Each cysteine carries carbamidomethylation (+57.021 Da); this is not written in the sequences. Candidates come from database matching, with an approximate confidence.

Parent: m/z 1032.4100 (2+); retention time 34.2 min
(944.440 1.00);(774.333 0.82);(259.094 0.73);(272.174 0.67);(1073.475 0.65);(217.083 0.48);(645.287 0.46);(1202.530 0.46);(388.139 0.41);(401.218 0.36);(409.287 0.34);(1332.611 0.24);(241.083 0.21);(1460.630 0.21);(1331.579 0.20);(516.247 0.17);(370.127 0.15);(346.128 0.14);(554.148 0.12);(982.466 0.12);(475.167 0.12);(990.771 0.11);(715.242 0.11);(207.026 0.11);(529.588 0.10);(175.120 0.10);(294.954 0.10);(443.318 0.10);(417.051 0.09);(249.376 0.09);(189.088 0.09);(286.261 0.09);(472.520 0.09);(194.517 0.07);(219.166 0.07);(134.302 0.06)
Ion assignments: 175.120 -> y1; 272.174 -> y2; 401.218 -> y3; 516.247 -> y4; 645.287 -> y5; 774.333 -> y6; 944.440 -> y8; 1073.475 -> y9; 1202.530 -> y10; 1331.579 -> y11; 1460.630 -> y12; 217.083 -> b2; 346.128 -> b3; 475.167 -> b4; 715.242 -> b6-18; 189.088 -> a2; 241.083 -> internal EE-18; 259.094 -> internal EE; 370.127 -> internal EEE-18; 388.139 -> internal EEE
Match: SEEEEEEEEGLEEDEPR [0.99]
Chemical formula: C81H122N20O43
Theoretical neutral mass: 2062.7975 Da
Mass error: +3.9 ppm
Explained intensity: 80%
Measured neutral mass: 2062.805 Da
Order taken from the database: S1-E2, G10-L11

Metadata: Organism of origin: Homo sapiens. Fragmentation: HCD.